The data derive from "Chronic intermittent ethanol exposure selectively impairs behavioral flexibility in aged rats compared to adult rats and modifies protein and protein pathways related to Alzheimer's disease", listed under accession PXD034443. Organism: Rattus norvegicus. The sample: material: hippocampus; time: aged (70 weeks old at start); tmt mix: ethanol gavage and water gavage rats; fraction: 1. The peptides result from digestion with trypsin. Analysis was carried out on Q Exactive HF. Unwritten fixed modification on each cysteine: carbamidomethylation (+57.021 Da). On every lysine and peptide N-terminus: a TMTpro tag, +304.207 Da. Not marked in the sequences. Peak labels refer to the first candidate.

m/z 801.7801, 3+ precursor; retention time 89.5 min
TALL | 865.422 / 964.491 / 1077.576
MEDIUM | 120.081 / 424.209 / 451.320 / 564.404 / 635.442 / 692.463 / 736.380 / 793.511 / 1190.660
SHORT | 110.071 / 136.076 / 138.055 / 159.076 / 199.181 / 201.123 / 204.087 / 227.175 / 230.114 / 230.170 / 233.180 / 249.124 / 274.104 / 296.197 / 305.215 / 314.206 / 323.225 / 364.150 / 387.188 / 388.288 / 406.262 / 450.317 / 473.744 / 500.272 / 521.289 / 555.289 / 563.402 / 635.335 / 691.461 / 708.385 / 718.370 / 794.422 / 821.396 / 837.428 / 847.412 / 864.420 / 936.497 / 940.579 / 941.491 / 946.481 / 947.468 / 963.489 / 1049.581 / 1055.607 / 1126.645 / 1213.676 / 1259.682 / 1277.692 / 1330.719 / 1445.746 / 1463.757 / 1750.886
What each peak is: y1 +K at 451.320; y2 +I at 564.404; y3 +A at 635.442; y4 +G at 692.463; y5 +T at 793.511; y6 +F at 940.579; y7 +D at 1055.607; y8 +A at 1126.645; y9 +S at 1213.676; b1 +T at 406.262; b2 +D at 521.289; b3 +N at 635.335; b4 +T at 736.380; b5 +E at 865.422; b6 +V at 964.491; b7 +L at 1077.576; b8 +L at 1190.660; b9 +S at 1277.692; b11 +AD at 1463.757; b4-H2O at 718.370; b5-H2O at 847.412; b6-H2O at 946.481; b6-NH3 at 947.468; b9-H2O at 1259.682; b10-H2O at 1330.719; b11-H2O at 1445.746; b14-H2O at 1750.886; a4 at 708.385; a5 at 837.428; a6 at 936.497; a7 at 1049.581; internal SA at 159.076; internal LL-CO at 199.181; internal LS at 201.123; internal LL at 227.175; internal TGA at 230.114; internal FT at 249.124; internal SAD at 274.104; internal LLS-H2O at 296.197; internal LLS at 314.206; internal DFT at 364.150; internal LSAD at 387.188; immonium F at 120.081; whole tag at 305.215
Best hit: TDNTEVLLSADFTGAIK, probability 0.99
PTMs: only the fixed ones
Chemical formula: C94[13C]14H177N21[15N]4O35
Error: -0.2 ppm
Share of listed intensity explained: 90%
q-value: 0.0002
Precursor neutral mass: 2402.318 Da
Order taken from the database: none